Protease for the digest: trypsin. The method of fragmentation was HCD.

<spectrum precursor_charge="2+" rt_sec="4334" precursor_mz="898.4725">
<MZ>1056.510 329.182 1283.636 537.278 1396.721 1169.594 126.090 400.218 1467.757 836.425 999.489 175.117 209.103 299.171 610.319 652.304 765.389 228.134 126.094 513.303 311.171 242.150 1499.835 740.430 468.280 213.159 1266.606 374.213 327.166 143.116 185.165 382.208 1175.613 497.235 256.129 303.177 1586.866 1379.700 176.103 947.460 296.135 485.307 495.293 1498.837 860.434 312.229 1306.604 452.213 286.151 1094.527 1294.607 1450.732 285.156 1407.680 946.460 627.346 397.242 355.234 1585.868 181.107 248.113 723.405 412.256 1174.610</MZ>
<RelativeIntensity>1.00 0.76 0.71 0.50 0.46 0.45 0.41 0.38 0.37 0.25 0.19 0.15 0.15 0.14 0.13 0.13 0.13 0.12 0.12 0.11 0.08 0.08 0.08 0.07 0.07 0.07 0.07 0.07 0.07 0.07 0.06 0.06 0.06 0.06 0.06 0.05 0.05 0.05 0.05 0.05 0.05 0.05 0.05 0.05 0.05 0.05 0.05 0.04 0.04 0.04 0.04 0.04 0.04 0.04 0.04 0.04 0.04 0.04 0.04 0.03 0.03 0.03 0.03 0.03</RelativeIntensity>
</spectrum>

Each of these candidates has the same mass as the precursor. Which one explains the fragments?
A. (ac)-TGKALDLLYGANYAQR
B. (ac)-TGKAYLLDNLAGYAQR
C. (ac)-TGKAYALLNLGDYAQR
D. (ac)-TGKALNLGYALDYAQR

Best fit: D

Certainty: almost certain
Marked peaks: y_9 at 1056.510, b_3 at 329.182, y_11 at 1283.636, y_4 at 537.278, y_12 at 1396.721, y_10 at 1169.594, b_4 at 400.218, y_13 at 1467.757, y_7 at 836.425, y_8 at 999.489, y_1 at 175.117, int ALN at 299.171, b_6-17 at 610.319, y_5 at 652.304, y_6 at 765.389, int LN at 228.134, b_5 at 513.303, b_3-18 at 311.171, b_7 at 740.430, y_11-17 at 1266.606, y_3 at 374.213, b_4-18 at 382.208, y_2 at 303.177, y_12-17 at 1379.700, a_5 at 485.307, b_5-18 at 495.293, y_2-17 at 286.151, y_13-17 at 1450.732, int NLG at 285.156, b_6 at 627.346, b_7-17 at 723.405, int ALNL at 412.256